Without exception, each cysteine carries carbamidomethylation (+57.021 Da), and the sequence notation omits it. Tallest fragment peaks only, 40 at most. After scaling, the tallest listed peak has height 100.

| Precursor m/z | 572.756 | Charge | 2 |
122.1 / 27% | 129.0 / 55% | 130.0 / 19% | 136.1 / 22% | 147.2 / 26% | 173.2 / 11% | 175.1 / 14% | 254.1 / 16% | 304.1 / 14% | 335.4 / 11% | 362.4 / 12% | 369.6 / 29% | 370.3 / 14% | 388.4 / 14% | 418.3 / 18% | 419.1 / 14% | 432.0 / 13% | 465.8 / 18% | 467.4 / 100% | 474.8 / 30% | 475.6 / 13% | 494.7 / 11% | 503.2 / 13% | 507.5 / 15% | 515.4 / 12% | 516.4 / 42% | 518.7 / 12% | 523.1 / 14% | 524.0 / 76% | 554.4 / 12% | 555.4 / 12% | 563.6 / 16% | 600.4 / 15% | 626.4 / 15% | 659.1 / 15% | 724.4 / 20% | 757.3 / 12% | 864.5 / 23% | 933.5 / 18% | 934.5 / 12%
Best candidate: IPS[+79.9663]S[+79.9663]PDLKK - 99%
Mods: phosphorylation on S3 and phosphorylation on S4
Elemental formula: C44H79N11O20P2
Calculated monoisotopic mass: 1143.4978 Da
Bond coverage: 5 of 8
Protein: Potassium voltage-gated channel subfamily A member 2 (KCNA2, P16389)
Residues: 438-446
Organism: Homo sapiens
Explained peaks:
122.1 / 27% <none> | 129.0 / 55% <y1-H2O> | 130.0 / 19% <none> | 136.1 / 22% <none> | 147.2 / 26% <y1> | 173.2 / 11% <none> | 175.1 / 14% <none> | 254.1 / 16% <none> | 304.1 / 14% <none> | 335.4 / 11% <y6-H3PO4++> | 362.4 / 12% <none> | 369.6 / 29% <none> | 370.3 / 14% <y3-H2O> | 388.4 / 14% <y3> | 418.3 / 18% <none> | 419.1 / 14% <none> | 432.0 / 13% <none> | 465.8 / 18% <none> | 467.4 / 100% <y8-H3PO4++> | 474.8 / 30% <none> | 475.6 / 13% <none> | 494.7 / 11% <none> | 503.2 / 13% <y4> | 507.5 / 15% <none> | 515.4 / 12% <none> | 516.4 / 42% <y8++> | 518.7 / 12% <none> | 523.1 / 14% <none> | 524.0 / 76% <prec-H3PO4++> | 554.4 / 12% <none> | 555.4 / 12% <none> | 563.6 / 16% <prec-H2O++> | 600.4 / 15% <y5> | 626.4 / 15% <none> | 659.1 / 15% <none> | 724.4 / 20% <none> | 757.3 / 12% <b6> | 864.5 / 23% <none> | 933.5 / 18% <y8-H3PO4> | 934.5 / 12% <none>

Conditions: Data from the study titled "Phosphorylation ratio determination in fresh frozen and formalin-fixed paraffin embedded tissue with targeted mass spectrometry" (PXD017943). In terms of species, the sample is from Homo sapiens. The sample: material: formalin-fixed paraffin-embedded brain tissue; clinical group: normal brain. MS used: Orbitrap Fusion Lumos. Fragments were measured at unit resolution, so match them within 0.5 m/z.